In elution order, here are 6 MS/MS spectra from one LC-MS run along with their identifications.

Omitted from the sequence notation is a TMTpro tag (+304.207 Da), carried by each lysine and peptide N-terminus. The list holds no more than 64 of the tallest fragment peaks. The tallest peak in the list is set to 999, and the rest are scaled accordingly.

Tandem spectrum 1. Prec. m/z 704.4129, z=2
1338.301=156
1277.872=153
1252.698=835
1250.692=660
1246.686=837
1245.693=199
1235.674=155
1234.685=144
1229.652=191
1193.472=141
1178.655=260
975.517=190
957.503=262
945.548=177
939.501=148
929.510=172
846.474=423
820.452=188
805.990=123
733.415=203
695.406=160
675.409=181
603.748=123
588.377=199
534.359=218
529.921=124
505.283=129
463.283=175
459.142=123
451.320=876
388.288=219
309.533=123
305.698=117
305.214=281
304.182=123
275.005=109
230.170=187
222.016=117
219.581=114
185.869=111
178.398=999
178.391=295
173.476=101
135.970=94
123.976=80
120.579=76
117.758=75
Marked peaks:
y1	451.320
y2	588.377
y3	675.409
y5	846.474
y6	945.548
b2	463.283
b5	733.415
b6	820.452
b7	957.503
b7-H2O	939.501
a3	534.359
a7	929.510
precursor-H2O^2	695.406
tag ion	305.214
Possible peptides:
1. GTVGNSHK - 0.98
PTMs: only the fixed ones; Molecular formula: C48[13C]14H104N14[15N]4O18; Calculated monoisotopic mass: 1406.8127 Da

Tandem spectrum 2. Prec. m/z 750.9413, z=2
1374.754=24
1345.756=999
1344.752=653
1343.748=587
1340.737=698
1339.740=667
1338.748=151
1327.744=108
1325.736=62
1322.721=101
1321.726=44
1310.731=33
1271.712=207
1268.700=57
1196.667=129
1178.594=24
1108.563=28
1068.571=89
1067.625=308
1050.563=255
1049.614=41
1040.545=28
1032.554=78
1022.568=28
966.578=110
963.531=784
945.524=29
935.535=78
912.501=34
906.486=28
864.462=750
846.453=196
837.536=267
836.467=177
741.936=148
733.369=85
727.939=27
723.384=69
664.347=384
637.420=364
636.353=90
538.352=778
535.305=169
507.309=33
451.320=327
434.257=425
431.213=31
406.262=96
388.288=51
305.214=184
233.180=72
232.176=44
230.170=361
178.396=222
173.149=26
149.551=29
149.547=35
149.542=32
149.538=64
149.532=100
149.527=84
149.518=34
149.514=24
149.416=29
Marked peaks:
y1	451.320
y2	538.352
y3	637.420
y5	837.536
y6	966.578
y7	1067.625
b1	434.257
b2	535.305
b3	664.347
b5	864.462
b6	963.531
b7	1050.563
y7-H2O	1049.614
b4-H2O	733.369
b5-H2O	846.453
b6-H2O	945.524
b7-H2O	1032.554
a1	406.262
a2	507.309
a3	636.353
a5	836.467
a6	935.535
a7	1022.568
precursor-H2O^2	741.936
internal TESL	431.213
tag ion	305.214
Possible peptides:
1. ETESLVSK - 0.99
PTMs: only the fixed ones; Molecular formula: C53[13C]14H115N11[15N]4O22; Calculated monoisotopic mass: 1499.8692 Da

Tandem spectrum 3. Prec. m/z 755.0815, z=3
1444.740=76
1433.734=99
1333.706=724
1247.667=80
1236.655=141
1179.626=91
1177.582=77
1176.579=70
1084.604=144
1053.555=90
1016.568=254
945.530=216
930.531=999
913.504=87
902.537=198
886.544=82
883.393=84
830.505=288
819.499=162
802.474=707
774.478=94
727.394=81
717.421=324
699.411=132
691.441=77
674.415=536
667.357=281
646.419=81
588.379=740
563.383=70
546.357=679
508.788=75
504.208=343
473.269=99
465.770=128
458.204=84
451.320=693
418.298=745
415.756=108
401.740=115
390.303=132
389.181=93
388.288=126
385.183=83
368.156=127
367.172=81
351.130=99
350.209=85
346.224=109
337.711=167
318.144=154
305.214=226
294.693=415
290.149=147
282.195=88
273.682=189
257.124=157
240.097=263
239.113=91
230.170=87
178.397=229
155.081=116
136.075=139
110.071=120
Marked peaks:
y1	451.320
y2	588.379
y2^2	294.693
y3	717.421
y4	830.505
y4^2	415.756
y5	945.530
y5^2	473.269
y6	1016.568
y6^2	508.788
y7	1179.626
y8	1236.655
y9	1333.706
y9^2	667.357
b1	418.298
b2	546.357
b3	674.415
b4	802.474
b5	930.531
b7	1084.604
b8	1247.667
b10	1433.734
y3-H2O	699.411
y3-H2O^2	350.209
y10-NH3	1444.740
b5-NH3	913.504
a1	390.303
a3	646.419
a4	774.478
a5	902.537
internal PG	155.081
internal QQ	257.124
internal PGY	318.144
internal QQQ	385.183
internal PGYA	389.181
internal PGYAD	504.208
imm. H	110.071
imm. Y	136.075
tag ion	305.214
Possible peptides:
1. IQQQQPGYADLEHK - 0.99
PTMs: only the fixed ones; Molecular formula: C88[13C]14H161N23[15N]4O30; Calculated monoisotopic mass: 2262.2254 Da

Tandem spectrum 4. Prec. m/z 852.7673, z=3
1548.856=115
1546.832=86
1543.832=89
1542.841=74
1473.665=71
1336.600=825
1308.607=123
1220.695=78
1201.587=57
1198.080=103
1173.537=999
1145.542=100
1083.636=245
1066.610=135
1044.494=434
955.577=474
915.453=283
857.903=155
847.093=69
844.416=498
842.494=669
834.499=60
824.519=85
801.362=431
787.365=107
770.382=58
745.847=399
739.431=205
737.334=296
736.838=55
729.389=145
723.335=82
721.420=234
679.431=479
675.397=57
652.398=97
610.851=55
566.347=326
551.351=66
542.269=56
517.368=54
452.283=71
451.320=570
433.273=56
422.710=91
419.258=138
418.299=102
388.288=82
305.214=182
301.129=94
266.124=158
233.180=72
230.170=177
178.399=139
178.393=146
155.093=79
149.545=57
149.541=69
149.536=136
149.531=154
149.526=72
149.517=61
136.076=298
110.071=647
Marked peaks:
y1	451.320
y2	566.347
y3	679.431
y4	842.494
y5	955.577
y6	1083.636
y7	1220.695
y7^2	610.851
b1	419.258
b3	729.389
b4	844.416
b5	915.453
b6	1044.494
b7	1173.537
b8	1336.600
b9	1473.665
b9^2	737.334
b10^2	801.362
b11^2	857.903
y6-NH3	1066.610
a7	1145.542
a8	1308.607
precursor-NH3^3	847.093
internal HQ	266.124
internal YH	301.129
internal YHQL	542.269
imm. H	110.071
imm. Y	136.076
tag ion	305.214
Possible peptides:
1. NFYDAEEYHQLYLDK - 0.99
PTMs: only the fixed ones; Molecular formula: C106[13C]14H172N22[15N]4O35; Calculated monoisotopic mass: 2555.2829 Da

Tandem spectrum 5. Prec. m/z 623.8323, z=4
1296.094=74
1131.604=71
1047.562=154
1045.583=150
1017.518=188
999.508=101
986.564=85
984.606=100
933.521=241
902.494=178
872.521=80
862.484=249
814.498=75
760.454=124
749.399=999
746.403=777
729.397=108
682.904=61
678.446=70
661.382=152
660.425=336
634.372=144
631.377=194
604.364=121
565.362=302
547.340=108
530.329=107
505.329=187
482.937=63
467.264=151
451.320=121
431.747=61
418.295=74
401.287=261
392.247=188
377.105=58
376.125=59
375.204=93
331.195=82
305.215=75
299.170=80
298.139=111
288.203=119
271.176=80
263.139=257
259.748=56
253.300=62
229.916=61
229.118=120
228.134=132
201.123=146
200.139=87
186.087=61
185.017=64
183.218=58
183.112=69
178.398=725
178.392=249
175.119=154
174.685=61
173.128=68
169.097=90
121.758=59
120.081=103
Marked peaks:
y1	175.119
y2	288.203
y3	401.287
y4	530.329
y5	631.377
y6	746.403
y8	902.494
y9	1017.518
b1	392.247
b2	505.329
b3	634.372
b4	749.399
b5	862.484
b6	933.521
b7	1047.562
y2-NH3	271.176
y9-H2O	999.508
internal SL-CO	173.128
internal SL-H2O	183.112
internal AN	186.087
internal NL-CO	200.139
internal SL	201.123
internal NL	228.134
internal DL	229.118
internal LAN	299.170
tag ion	305.215
Possible peptides:
1. SLEDLANLDSLDGVDTELIR - 0.99
PTMs: only the fixed ones; Molecular formula: C100[13C]7H179N25[15N]2O40; Calculated monoisotopic mass: 2491.2978 Da

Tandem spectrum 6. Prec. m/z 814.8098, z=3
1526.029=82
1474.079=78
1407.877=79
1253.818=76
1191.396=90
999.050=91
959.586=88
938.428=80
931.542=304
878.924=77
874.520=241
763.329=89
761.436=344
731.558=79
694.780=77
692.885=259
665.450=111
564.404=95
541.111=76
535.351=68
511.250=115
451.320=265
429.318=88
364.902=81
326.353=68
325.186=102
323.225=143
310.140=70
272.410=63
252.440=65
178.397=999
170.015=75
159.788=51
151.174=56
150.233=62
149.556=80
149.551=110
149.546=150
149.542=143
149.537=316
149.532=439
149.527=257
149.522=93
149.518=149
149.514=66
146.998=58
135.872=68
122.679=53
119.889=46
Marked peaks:
y1	451.320
y2	564.404
y3	665.450
y5	959.586
b4	761.436
b5	874.520
b6	931.542
internal PLN	325.186
Possible peptides:
1. VDEILGPLNEVFFTIK - 0.90
PTMs: only the fixed ones; Molecular formula: C103[13C]14H186N20[15N]4O31; Calculated monoisotopic mass: 2441.4067 Da

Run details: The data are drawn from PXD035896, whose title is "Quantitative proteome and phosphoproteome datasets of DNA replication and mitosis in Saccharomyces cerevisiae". Derived from Saccharomyces cerevisiae. The sample: strain: W303; material: cells; genotype: wild type; medium: YEPD (yeast extract, peptone, glucose); method: TMT isobaric labelling. The enzyme used for digestion was trypsin. Precursors were fragmented using HCD.